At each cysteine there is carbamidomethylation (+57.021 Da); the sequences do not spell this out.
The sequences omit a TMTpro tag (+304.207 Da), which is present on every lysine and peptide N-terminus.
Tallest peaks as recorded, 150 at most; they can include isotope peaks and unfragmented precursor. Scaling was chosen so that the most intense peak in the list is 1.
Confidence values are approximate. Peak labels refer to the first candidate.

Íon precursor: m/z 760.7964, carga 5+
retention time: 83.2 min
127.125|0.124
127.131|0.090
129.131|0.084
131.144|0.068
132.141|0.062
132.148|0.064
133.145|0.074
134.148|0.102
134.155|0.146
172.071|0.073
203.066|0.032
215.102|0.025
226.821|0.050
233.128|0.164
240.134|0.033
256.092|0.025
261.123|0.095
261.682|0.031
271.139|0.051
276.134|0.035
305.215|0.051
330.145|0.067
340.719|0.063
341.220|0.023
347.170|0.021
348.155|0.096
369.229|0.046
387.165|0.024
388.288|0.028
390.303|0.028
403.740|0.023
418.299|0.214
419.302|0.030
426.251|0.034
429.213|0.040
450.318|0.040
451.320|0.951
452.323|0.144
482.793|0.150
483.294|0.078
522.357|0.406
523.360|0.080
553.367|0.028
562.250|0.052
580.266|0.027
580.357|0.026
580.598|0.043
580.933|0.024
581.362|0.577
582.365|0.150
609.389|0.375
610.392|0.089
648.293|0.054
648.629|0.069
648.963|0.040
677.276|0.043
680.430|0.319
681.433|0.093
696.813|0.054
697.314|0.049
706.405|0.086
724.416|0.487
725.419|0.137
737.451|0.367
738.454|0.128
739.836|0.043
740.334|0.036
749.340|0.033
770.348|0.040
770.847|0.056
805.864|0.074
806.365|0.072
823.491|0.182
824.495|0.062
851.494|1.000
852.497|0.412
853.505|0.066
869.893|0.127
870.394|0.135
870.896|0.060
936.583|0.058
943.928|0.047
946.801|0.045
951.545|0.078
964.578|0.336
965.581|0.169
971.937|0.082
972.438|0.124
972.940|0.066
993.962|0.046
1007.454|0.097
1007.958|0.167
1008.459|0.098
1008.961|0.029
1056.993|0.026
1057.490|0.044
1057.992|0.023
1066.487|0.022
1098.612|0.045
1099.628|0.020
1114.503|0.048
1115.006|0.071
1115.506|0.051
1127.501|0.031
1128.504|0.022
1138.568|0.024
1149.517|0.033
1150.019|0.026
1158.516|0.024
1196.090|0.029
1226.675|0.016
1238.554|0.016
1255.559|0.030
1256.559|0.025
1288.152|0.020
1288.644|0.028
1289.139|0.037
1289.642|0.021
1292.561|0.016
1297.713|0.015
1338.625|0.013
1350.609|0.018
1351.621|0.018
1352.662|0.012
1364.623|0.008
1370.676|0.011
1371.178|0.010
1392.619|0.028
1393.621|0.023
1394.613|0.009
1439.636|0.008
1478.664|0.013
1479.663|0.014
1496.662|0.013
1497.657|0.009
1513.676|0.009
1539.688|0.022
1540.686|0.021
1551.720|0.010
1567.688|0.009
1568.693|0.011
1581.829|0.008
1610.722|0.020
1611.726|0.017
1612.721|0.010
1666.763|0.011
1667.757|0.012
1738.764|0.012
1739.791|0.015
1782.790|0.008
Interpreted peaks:
b5: 851.494
y1: 451.320
b2: 581.362
y4: 724.416
b5 13C: 852.497
y2: 522.357
y3: 609.389
b4: 737.451
b6: 964.578
b3: 680.430
b1: 418.299
y5: 823.491
b6 13C: 965.581
int. PY-CO: 233.128
b2 13C: 582.365
reporter: 134.155
y1 13C: 452.323
y4 13C: 725.419
b4 13C: 738.454
reporter: 127.125
reporter: 134.148
int. PYS: 348.155
int. PY: 261.123
b3 13C: 681.433
reporter: 127.131
y3 13C: 610.392
y4-H2O: 706.405
reporter: 129.131
y2 13C: 523.360
y7: 951.545
reporter: 133.145
int. GN: 172.071
reporter: 131.144
int. PYS-H2O: 330.145
b5 13C2: 853.505
reporter: 132.148
y5 13C: 824.495
reporter: 132.141
a6: 936.583
int. PYSVD: 562.250
int. VGN: 271.139
cleaved tag: 305.215
y8: 1098.612
int. PYSVDD: 677.276
int. QF: 276.134
int. DS: 203.066
y2^2+: 261.682
b1 13C: 419.302
a2: 553.367
a1: 390.303
int. VD: 215.102
int. FAQ: 347.170
y9: 1226.675
y10: 1297.713
y12: 1581.829
Matches: {"LYVGNLPYSVDDEALHQHFAQFGAVDSAK": 0.99}
Molecular formula: C161[13C]14H261N39[15N]4O51; Monoisotopic mass: 3798.9503 Da; Intensity explained: 71%; Protein's organism: Bdellovibrio bacteriovorus; Precursor neutral mass: 3798.946 Da; Residues the ladder does not order: P7-Q17, H18-F19, G23-A24

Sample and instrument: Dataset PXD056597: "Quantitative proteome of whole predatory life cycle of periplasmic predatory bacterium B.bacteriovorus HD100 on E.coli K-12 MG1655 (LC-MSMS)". Derived from Bdellovibrio bacteriovorus HD100. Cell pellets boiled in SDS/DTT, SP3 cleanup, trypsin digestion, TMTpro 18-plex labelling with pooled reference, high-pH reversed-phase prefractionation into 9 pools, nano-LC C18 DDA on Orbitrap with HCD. Recorded for this sample: strain: HD100 and K-12 MG1655; material: cell pellet; genotype: wild type; medium: Ca/HEPES buffer. Protease used: trypsin. Data were collected on Orbitrap Fusion Lumos.